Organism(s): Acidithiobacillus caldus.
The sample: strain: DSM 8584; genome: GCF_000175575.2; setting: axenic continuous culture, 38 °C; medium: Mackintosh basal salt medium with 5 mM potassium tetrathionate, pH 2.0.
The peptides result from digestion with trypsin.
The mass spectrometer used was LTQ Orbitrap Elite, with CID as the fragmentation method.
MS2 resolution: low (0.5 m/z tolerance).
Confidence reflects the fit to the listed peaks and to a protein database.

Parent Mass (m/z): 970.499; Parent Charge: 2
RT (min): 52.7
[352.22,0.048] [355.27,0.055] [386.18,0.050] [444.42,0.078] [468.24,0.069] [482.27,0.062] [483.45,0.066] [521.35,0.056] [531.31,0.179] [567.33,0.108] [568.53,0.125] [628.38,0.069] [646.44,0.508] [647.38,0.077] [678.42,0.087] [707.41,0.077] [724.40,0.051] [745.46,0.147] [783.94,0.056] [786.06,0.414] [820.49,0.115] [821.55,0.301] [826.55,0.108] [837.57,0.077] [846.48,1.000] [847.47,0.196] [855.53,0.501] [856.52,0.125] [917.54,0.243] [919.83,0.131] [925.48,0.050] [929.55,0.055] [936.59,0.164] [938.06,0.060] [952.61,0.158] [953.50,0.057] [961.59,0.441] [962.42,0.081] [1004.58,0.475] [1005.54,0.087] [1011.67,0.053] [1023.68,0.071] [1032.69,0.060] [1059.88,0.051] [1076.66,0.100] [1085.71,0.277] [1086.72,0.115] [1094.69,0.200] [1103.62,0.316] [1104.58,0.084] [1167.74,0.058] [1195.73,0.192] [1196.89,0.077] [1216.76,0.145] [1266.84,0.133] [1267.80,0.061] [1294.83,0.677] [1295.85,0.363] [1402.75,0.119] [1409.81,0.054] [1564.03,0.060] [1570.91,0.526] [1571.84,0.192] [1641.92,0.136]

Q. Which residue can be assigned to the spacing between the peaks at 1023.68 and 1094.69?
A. Here the gap is 71.01, a match for alanine (A) with its residue mass of 71.04.

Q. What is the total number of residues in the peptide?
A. 20 residues in total.

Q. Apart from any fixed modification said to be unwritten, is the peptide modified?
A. Negative.

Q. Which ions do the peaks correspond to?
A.
y4 444.42
y5 +S 531.31
y6 +F 678.42
y8 +PA 846.48
y9 +A 917.54
y10 +S 1004.58
y11 +V 1103.62
y12 +I 1216.76
y14 +GE 1402.75
y16 +PA 1570.91
y16++ 786.06
y17 +A 1641.92
y17++ 821.55
b8 724.40
b9 +I 837.57
b10 +V 936.59
b11 +S 1023.68
b12 +A 1094.69
b15 +PAF 1409.81
y11-H2O 1085.71
b4-H2O 352.22
b6-NH3 521.35
b8-NH3 707.41
b9-NH3 820.49
b12-H2O 1076.66
a7 567.33
p-H2O++ 961.59
y8 13C 847.47
y10 13C 1005.54
y11-H2O 13C 1086.72
y11 13C 1104.58
y16 13C 1571.84

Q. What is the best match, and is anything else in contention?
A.
1) QAVAPAGEIVSAPAFSPDGR [near certain]

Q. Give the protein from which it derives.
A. Tol-Pal system protein TolB (tolB, A0A1E7YMV8), residues 233 to 252; number of other genes with the same peptide: 1.

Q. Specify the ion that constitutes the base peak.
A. The signal at m/z 846.48 corresponds to y8, namely the last 8 residues (PAFSPDGR), charge 1+.

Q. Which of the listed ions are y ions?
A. y4, y5, y6, y8, y9, y10, y11, y12, y14, y16 and y17.

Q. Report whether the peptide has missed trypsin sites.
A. Count: 0.